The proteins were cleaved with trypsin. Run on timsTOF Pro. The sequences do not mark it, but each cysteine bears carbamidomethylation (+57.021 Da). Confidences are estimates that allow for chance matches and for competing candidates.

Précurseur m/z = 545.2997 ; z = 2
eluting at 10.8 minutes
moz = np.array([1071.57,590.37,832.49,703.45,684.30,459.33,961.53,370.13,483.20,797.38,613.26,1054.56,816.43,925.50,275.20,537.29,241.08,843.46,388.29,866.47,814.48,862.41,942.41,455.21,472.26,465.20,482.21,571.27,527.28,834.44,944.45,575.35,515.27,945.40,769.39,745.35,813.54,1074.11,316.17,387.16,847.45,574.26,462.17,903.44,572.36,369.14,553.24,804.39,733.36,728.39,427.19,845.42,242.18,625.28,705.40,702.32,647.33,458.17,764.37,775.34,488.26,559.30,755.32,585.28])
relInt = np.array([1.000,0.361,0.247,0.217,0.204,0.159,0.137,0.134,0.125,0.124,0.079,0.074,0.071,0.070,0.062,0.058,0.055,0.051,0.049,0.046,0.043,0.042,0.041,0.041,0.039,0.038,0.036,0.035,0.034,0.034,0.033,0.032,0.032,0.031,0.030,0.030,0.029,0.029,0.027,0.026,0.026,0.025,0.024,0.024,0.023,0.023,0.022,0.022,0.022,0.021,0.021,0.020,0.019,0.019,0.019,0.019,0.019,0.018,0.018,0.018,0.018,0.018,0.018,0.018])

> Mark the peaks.
275.20 [y2] | 388.29 [y3] | 459.33 [y4] | 590.37 [y5] | 703.45 [y6] | 832.49 [y7] | 961.53 [y8] | 702.32 [b6] | 814.48 [y7-H2O] | 472.26 [y8-H2O++] | 241.08 [b2-NH3] | 369.14 [b3-H2O] | 370.13 [b3-NH3] | 483.20 [b4-NH3] | 613.26 [b5-H2O] | 684.30 [b6-H2O] | 797.38 [b7-H2O] | 242.18 [internal-LK] | 316.17 [internal-LMA]

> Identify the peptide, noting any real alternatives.
QEELMALKK
Reliability: 99%